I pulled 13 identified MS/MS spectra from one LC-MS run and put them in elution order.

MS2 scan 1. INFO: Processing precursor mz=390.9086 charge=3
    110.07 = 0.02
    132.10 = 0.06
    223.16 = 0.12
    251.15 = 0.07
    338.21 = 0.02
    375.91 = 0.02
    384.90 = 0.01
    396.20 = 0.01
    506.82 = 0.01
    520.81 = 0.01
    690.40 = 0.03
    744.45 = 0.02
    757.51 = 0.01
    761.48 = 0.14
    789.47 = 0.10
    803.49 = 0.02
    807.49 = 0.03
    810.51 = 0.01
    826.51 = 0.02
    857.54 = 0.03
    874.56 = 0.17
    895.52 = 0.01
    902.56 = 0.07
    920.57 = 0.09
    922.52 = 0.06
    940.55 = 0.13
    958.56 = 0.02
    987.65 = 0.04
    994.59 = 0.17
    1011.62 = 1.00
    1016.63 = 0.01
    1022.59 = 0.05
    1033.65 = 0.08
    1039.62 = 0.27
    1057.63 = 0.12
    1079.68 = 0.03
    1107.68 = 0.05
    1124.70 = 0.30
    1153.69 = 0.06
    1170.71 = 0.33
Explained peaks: {"imm(H)": 110.07, "y_1": 132.10, "a_2": 223.16, "b_2": 251.15, "precursor-H2O 3+": 384.90, "b_3-H2O": 396.20, "y_6": 757.51, "b_6": 826.51, "y_7": 920.57, "b_7": 940.55, "a_8": 1011.62, "y_8-NH3": 1016.63, "b_8-NH3": 1022.59, "y_8": 1033.65, "b_8": 1039.62, "precursor": 1170.71}
Best match: HIYKRKNVL (confident)
Theoretical neutral mass: 1169.7033 Da
Residues whose order the peaks leave open: K4-K6

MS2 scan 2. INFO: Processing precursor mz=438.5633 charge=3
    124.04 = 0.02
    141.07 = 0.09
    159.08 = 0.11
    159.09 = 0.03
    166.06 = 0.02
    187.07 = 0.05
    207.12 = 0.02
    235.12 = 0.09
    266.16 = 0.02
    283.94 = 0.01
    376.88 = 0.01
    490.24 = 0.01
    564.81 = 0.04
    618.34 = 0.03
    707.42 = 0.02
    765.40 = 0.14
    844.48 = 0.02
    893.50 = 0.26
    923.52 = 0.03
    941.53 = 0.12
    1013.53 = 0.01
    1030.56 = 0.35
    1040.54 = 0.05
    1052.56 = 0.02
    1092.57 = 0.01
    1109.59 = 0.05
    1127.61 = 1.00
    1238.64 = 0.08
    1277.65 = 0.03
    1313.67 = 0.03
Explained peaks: {"a_2": 159.08, "imm(W)": 159.09, "b_2": 187.07, "PH-CO internal": 207.12, "PH internal": 235.12, "HK internal": 266.16, "y_3": 490.24, "y_4": 618.34, "y_5": 765.40, "y_6": 893.50, "y_7-NH3": 1013.53, "y_7": 1030.56, "b_9": 1109.59, "y_8": 1127.61, "y_9-H2O": 1238.64, "precursor": 1313.67}
Best match: GEPHKFKREW (confident)
Theoretical neutral mass: 1312.6677 Da
Residues whose order the peaks leave open: G1-E2, R8-E9

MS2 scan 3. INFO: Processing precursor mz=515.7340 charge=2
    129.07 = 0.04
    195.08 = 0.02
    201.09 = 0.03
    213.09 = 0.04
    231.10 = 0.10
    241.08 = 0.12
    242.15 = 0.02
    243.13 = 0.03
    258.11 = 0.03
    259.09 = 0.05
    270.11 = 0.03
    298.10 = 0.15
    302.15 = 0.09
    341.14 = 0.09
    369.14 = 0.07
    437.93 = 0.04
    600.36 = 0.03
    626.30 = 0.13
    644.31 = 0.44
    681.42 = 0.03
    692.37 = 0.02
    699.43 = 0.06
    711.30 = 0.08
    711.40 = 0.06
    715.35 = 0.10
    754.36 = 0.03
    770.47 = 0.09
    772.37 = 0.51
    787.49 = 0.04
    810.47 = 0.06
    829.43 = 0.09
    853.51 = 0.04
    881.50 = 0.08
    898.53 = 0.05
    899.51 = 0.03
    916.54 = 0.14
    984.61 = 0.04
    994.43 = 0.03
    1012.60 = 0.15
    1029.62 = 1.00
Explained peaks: {"GA internal": 129.07, "AE internal": 201.09, "a_2": 231.10, "b_2-H2O": 241.08, "EGA internal": 258.11, "b_2": 259.09, "b_3-H2O": 298.10, "y_2": 302.15, "b_4-H2O": 369.14, "y_5-H2O": 626.30, "y_5": 644.31, "b_7-H2O": 711.30, "y_6": 715.35, "y_7-H2O": 754.36, "y_7": 772.37}
Best match: EEGAEGRPW (confident)
Theoretical neutral mass: 1029.4516 Da
Residues whose order the peaks leave open: E5-R7, P8-W9

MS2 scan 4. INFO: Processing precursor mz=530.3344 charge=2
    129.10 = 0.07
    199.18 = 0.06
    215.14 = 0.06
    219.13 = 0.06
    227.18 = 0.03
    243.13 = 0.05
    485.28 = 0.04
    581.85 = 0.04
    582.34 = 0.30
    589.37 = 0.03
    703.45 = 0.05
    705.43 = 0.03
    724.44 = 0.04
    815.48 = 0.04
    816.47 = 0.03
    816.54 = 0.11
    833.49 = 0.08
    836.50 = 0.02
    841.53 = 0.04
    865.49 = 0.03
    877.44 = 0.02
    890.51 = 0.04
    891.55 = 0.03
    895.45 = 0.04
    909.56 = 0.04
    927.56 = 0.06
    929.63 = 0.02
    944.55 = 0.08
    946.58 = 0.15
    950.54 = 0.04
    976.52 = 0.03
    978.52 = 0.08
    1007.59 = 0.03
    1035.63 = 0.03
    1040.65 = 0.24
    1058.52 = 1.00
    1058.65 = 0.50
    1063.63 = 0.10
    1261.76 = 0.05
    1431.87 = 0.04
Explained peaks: {"a_2": 199.18, "y_2": 219.13, "b_2": 227.18, "y_6": 705.43, "y_7-H2O": 815.48, "y_7-NH3": 816.47, "y_7": 833.49, "b_7": 841.53, "y_8": 946.58}
Best match: LLQKKMVSL (fairly confident)
Theoretical neutral mass: 1058.6522 Da
Residues whose order the peaks leave open: K4-V7, S8-L9

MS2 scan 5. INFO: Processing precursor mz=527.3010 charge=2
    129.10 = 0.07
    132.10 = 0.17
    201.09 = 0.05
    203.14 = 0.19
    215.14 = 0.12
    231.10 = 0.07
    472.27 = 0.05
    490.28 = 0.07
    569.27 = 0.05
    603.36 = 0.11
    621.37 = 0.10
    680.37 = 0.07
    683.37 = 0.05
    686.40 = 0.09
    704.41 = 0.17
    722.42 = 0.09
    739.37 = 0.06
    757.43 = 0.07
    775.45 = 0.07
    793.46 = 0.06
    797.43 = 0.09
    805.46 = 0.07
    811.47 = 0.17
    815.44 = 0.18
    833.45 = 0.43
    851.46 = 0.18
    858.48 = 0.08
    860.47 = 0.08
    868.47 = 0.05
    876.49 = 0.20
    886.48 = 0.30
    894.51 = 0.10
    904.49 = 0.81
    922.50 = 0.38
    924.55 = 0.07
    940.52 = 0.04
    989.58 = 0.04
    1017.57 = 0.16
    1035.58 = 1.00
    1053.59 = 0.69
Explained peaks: {"y_1": 132.10, "EA internal": 201.09, "y_2": 203.14, "a_2": 215.14, "TE internal": 231.10, "b_4-H2O": 490.28, "b_5-H2O": 603.36, "b_5": 621.37, "y_6": 683.37, "b_6-H2O": 704.41, "b_6": 722.42, "y_7-H2O": 793.46, "y_7": 811.47, "b_7-H2O": 833.45, "b_7": 851.46, "a_8": 894.51, "b_8-H2O": 904.49, "b_8": 922.50, "y_8": 924.55, "precursor": 1053.59}
Best match: ELKHLTEAL (confident)
Theoretical neutral mass: 1052.5866 Da
Residues whose order the peaks leave open: H4-L5

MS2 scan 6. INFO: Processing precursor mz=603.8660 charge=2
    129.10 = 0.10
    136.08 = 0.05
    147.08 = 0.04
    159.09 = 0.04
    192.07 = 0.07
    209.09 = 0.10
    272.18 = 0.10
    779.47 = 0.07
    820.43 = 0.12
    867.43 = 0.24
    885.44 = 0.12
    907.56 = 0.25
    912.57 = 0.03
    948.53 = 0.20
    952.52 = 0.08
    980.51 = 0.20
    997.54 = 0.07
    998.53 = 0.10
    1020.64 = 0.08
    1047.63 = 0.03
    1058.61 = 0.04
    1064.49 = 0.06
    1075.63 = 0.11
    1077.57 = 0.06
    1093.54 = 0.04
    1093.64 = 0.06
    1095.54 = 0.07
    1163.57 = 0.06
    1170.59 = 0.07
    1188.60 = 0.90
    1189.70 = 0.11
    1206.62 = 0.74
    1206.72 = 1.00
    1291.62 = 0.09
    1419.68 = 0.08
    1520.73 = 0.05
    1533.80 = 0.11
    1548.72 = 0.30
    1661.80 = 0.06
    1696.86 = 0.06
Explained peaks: {"imm(Y)": 136.08, "imm(W)": 159.09, "a_2": 272.18, "y_6": 779.47, "y_7": 907.56, "b_7": 912.57, "y_8": 1020.64, "a_8": 1047.63, "b_8-NH3": 1058.61, "b_8": 1075.63, "precursor": 1206.72}
Best match: WLKLKKDYL (fairly confident)
Theoretical neutral mass: 1205.7172 Da
Residues whose order the peaks leave open: L4-D7

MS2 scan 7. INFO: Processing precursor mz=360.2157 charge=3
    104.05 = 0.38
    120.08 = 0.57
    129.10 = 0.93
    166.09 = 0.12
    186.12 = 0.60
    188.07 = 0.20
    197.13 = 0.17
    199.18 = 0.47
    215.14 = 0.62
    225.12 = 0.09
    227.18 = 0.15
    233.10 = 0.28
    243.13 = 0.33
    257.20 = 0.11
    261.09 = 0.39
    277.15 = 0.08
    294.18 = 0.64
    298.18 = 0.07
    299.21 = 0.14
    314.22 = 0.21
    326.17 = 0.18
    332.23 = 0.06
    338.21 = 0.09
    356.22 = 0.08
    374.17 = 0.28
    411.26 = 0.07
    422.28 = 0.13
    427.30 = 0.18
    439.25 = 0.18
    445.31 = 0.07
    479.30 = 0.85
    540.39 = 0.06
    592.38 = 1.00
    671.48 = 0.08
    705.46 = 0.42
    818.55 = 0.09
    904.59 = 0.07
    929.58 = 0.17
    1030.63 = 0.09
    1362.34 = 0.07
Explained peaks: {"imm(M)": 104.05, "imm(F)": 120.08, "y_1": 166.09, "GK internal": 186.12, "LI-CO internal": 199.18, "EL-CO internal": 215.14, "EL-H2O internal": 225.12, "LI internal": 227.18, "a_2": 233.10, "EL internal": 243.13, "KK internal": 257.20, "b_2": 261.09, "y_2-NH3": 277.15, "y_2": 294.18, "IGK internal": 299.21, "GKK internal": 314.22, "ELI-H2O internal": 338.21, "ELI internal": 356.22, "b_3": 374.17, "y_3": 422.28, "IGKK internal": 427.30, "y_4": 479.30, "y_5": 592.38, "y_6": 705.46, "y_7": 818.55, "y_8-H2O": 929.58}
Best match: MELIIGKKF (confident)
Theoretical neutral mass: 1077.6256 Da
Residues whose order the peaks leave open: M1-E2

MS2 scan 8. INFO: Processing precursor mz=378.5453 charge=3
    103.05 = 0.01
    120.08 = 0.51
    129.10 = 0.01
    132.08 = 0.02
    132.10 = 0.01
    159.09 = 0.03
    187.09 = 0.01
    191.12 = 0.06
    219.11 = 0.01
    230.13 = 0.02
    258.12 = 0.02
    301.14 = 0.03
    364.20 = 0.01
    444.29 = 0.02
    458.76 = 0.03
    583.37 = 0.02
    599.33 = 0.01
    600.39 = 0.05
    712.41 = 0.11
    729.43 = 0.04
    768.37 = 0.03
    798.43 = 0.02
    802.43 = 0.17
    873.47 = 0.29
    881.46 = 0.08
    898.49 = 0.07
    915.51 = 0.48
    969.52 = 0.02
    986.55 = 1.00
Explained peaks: {"imm(F)": 120.08, "y_1": 132.10, "imm(W)": 159.09, "a_2": 191.12, "b_2": 219.11, "AW-CO internal": 230.13, "AW internal": 258.12, "y_4": 444.29, "y_5-NH3": 583.37, "y_5": 600.39, "y_6-NH3": 712.41, "y_6": 729.43, "y_7-NH3": 898.49, "y_7": 915.51, "y_8-NH3": 969.52, "y_8": 986.55}
Best match: FAWERVRGL (confident)
Theoretical neutral mass: 1132.6142 Da
Residues whose order the peaks leave open: V6-G8

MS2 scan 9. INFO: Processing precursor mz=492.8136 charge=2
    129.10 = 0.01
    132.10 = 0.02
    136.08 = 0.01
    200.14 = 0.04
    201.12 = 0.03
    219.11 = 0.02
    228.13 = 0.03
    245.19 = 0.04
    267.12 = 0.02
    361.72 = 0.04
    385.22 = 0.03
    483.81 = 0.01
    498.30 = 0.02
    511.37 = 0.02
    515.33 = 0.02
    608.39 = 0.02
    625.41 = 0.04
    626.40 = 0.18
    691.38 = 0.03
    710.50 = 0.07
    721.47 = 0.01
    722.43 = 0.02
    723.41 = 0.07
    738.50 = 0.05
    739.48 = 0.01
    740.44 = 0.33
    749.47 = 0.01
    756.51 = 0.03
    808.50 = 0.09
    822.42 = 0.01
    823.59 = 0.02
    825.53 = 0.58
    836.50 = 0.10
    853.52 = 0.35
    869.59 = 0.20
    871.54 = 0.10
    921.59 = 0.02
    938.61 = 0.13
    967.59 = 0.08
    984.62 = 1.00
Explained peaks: {"y_1": 132.10, "a_2": 201.12, "y_2": 245.19, "b_6-H2O 2+": 361.72, "b_3": 385.22, "precursor-H2O 2+": 483.81, "b_4": 498.30, "LRIK internal": 511.37, "b_5-H2O": 608.39, "b_5": 626.40, "b_6-H2O": 722.43, "b_6-NH3": 723.41, "y_6-NH3": 739.48, "b_6": 740.44, "y_6": 756.51, "a_7": 825.53, "b_7-NH3": 836.50, "b_7": 853.52, "y_7": 869.59, "precursor": 984.62}
Best match: DLRIKNII (confident)
Theoretical neutral mass: 983.6128 Da
Residues whose order the peaks leave open: none

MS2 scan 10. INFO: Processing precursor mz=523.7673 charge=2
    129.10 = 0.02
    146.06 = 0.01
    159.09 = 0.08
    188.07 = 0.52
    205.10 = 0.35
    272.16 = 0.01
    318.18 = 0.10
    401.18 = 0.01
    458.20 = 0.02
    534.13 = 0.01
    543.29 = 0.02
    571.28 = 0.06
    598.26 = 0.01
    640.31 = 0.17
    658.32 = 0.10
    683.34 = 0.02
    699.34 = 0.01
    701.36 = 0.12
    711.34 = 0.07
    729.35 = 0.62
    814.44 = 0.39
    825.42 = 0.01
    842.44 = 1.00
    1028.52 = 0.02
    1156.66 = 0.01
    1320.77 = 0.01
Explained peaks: {"imm(W)": 159.09, "y_1": 205.10, "ISA internal": 272.16, "y_2": 318.18, "b_3": 401.18, "b_4": 458.20, "a_5": 543.29, "b_5": 571.28, "b_6-H2O": 640.31, "b_6": 658.32, "a_7": 701.36, "b_7-H2O": 711.34, "b_7": 729.35, "a_8": 814.44, "b_8-NH3": 825.42, "b_8": 842.44}
Best match: RDEGISALW (confident)
Theoretical neutral mass: 1045.5193 Da
Residues whose order the peaks leave open: R1-E3

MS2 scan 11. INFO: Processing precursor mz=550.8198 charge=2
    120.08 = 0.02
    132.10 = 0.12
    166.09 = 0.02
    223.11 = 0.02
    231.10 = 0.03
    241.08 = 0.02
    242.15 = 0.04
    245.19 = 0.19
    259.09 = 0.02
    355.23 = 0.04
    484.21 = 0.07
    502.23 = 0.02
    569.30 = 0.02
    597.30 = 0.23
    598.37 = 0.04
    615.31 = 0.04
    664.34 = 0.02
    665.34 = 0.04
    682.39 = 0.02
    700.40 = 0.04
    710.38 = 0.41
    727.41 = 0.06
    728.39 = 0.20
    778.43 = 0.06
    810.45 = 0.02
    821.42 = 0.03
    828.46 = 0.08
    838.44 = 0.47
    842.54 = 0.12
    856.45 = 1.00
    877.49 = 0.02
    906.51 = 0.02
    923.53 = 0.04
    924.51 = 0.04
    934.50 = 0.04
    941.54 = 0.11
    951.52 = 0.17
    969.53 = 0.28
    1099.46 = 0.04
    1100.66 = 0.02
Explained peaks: {"y_1": 132.10, "a_2": 231.10, "b_2-H2O": 241.08, "LQ internal": 242.15, "y_2": 245.19, "b_2": 259.09, "y_3-H2O": 355.23, "b_4-H2O": 484.21, "b_4": 502.23, "b_5-H2O": 597.30, "b_5": 615.31, "a_6": 700.40, "b_6-H2O": 710.38, "b_6": 728.39, "a_7": 828.46, "b_7-H2O": 838.44, "y_7": 842.54, "b_7": 856.45, "a_8": 941.54, "b_8-H2O": 951.52, "b_8": 969.53}
Best match: EESRLLQLL (confident)
Theoretical neutral mass: 1099.6237 Da
Residues whose order the peaks leave open: S3-R4

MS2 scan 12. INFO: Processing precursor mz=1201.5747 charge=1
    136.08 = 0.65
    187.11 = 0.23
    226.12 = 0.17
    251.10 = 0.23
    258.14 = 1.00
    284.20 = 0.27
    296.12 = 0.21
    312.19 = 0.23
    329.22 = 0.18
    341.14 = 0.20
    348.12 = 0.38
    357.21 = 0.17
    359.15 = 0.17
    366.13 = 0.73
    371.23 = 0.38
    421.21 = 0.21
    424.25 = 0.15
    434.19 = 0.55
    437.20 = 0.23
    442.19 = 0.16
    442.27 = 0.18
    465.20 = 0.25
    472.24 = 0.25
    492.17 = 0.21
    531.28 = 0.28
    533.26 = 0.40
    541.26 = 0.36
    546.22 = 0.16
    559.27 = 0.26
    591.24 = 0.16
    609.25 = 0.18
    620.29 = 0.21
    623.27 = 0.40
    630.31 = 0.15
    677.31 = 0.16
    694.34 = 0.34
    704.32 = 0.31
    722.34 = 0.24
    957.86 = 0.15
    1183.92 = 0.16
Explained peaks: {"imm(Y)": 136.08, "b_2": 251.10, "SGL internal": 258.14, "GLL internal": 284.20, "y_2": 296.12, "VSGL internal": 357.21, "DVSG internal": 359.15, "b_3": 366.13, "SGLL internal": 371.23, "a_4": 437.20, "b_4": 465.20, "b_6-H2O": 591.24, "b_6": 609.25, "a_7": 694.34, "b_7-H2O": 704.32, "b_7": 722.34}
Best match: YSDVSGLLANY (confident)
Theoretical neutral mass: 1200.5663 Da
Residues whose order the peaks leave open: Y1-S2, S5-G6, L8-A9, N10-Y11

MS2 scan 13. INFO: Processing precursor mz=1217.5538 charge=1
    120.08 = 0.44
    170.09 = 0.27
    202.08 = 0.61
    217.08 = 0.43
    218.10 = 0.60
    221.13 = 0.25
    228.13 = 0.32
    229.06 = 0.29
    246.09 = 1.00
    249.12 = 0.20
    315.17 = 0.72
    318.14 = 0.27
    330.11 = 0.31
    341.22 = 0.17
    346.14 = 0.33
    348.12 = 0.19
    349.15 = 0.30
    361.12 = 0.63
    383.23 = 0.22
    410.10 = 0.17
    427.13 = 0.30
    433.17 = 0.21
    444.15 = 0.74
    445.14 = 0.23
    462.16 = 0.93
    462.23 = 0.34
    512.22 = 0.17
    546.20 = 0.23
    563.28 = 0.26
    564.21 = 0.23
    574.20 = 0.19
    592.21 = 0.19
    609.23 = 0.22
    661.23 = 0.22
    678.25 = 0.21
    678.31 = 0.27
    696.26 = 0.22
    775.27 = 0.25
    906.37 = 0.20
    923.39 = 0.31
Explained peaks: {"imm(F)": 120.08, "a_2": 218.10, "b_2": 246.09, "SNL internal": 315.17, "NLL internal": 341.22, "FSN internal": 349.15, "b_3": 361.12, "b_4": 462.16, "FSNL internal": 462.23, "b_5-NH3": 592.21, "b_5": 609.23, "b_6-H2O": 678.25, "b_6": 696.26, "b_8-NH3": 906.37, "b_8": 923.39}
Best match: NMDTFSNLLY (confident)
Theoretical neutral mass: 1216.5434 Da
Residues whose order the peaks leave open: N1-M2, N7-L8, L9-Y10

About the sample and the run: The specimen is from Homo sapiens. The study asks whether proteasome-catalyzed peptide cis-splicing generates HLA class I-bound HIV-1 epitopes on infected cells. HLA-I peptides were immunoprecipitated from HIV-1-infected and uninfected human cell lines (C8166 T cells and CD4.221 single HLA allele transfectants) and sequenced de novo by LC-MS/MS to find spliced viral peptides. Sample details: strain: C8166; material: T cell line cells; treatment: uninfected; extract: HLA class I-bound peptides (W6/32 immunoprecipitation). Which protease was used? None; the peptides were measured undigested. What were the spectra measured on? Orbitrap Fusion Lumos.